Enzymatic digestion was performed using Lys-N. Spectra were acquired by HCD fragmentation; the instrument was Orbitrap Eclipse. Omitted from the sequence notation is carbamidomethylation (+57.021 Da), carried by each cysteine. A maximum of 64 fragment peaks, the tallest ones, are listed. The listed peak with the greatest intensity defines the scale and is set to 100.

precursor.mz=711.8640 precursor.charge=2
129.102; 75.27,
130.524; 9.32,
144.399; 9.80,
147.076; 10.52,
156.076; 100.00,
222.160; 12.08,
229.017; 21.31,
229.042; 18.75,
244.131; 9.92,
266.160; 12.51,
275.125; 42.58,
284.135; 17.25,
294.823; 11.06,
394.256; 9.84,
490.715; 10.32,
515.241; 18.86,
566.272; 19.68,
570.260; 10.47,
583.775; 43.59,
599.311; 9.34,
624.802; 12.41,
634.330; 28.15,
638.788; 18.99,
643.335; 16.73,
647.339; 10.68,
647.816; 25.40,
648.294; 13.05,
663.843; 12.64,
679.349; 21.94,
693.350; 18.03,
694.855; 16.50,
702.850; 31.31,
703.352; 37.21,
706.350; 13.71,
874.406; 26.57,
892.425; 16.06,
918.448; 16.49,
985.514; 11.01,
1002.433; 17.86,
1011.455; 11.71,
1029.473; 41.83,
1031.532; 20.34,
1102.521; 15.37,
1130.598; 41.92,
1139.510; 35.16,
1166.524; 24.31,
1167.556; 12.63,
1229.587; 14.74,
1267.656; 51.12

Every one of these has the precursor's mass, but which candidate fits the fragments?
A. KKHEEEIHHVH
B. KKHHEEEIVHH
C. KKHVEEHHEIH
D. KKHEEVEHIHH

B, that is, KKHHEEEIVHH.

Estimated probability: 0.99
Peak identities: y1 = 156.08 | b10 = 1267.66 | y9^2 = 583.78 | y2-H2O = 275.13 | b9 = 1130.60 | y8 = 1029.47 | prec-NH3^2 = 703.35 | prec-H2O^2 = 702.85 | y5 = 634.33 | y7-H2O = 874.41 | y10^2 = 647.82 | y9 = 1166.52 | b8 = 1031.53 | y8^2 = 515.24 | b5-NH3 = 643.34 | b7 = 918.45 | y7 = 892.43 | internal-KH = 266.16 | y8-H2O = 1011.46 | b3 = 394.26